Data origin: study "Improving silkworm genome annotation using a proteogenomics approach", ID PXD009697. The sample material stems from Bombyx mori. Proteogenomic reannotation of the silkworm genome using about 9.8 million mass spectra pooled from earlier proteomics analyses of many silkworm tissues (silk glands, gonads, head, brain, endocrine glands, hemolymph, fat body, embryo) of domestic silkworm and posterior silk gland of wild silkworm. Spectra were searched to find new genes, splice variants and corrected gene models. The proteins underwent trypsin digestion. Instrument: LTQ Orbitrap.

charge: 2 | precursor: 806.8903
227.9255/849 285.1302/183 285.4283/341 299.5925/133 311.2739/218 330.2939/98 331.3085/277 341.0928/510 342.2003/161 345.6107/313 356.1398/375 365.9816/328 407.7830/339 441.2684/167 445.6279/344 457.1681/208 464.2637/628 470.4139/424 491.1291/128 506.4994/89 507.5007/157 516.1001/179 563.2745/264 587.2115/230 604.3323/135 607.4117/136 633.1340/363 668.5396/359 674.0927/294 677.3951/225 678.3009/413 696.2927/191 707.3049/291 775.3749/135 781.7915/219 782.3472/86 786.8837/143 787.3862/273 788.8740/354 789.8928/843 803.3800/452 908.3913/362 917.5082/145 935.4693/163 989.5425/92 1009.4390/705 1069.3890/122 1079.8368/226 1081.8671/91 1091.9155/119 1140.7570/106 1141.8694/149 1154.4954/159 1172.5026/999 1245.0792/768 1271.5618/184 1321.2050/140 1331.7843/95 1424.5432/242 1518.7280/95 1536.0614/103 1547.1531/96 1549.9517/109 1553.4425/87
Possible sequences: {"VELVYTTQ[Deamidated]DGTTER": "90%"}
Modified residues: deamidation on Q8
Bond coverage: 6 of 13
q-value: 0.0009
Protein match: Isocitrate dehydrogenase [NADP] (100101164, Q1HQ47)
Residues: 177-190
Precursor neutral mass: 1611.766 Da
Identified fragments: 342.2003 (b_3) | 441.2684 (b_4) | 563.2745 (y_5) | 604.3323 (b_5) | 678.3009 (y_6) | 908.3913 (y_8) | 935.4693 (b_8) | 1009.4390 (y_9) | 1154.4954 (y_10-H2O) | 1172.5026 (y_10) | 1271.5618 (y_11)